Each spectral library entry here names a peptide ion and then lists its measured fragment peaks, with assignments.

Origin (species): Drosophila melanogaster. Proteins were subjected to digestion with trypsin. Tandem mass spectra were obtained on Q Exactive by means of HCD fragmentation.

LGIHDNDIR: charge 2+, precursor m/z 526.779
> 101.071 [5.86]
> 102.055 [4.62]
> 110.072 [56.30] imm H
> 112.087 [3.55] imm R-NH3
> 115.087 [4.16]
> 120.081 [11.08]
> 129.102 [19.63]
> 130.086 [6.21]
> 136.076 [17.08]
> 141.102 [4.55]
> 143.082 [4.90]
> 143.118 [6.79] a2+
> 147.113 [8.63]
> 158.092 [4.05] y1-NH3+
> 169.097 [4.42]
> 171.113 [7.18] b2+
> 173.128 [5.77]
> 175.119 [27.83] y1+
> 201.123 [6.20]
> 223.108 [5.98]
> 251.150 [4.35] int IH
> 253.093 [9.83] int HD
> 271.176 [4.17] y2-NH3+
> 288.203 [100.00] y2+
> 359.205 [3.46]
> 385.183 [35.03] y6++
> 393.260 [5.08]
> 420.150 [3.90]
> 470.236 [6.03] y8++
> 482.163 [28.03] int HDND
> 491.227 [4.21]
> 517.272 [14.81] y4+
> 595.244 [4.17]
> 623.318 [4.06]
> 632.300 [27.54] y5+
> 652.269 [6.17]
> 765.352 [11.82] b7+
> 769.357 [23.62] y6+
> 820.397 [3.59]
> 939.471 [4.12] y8+
Certainty: 99%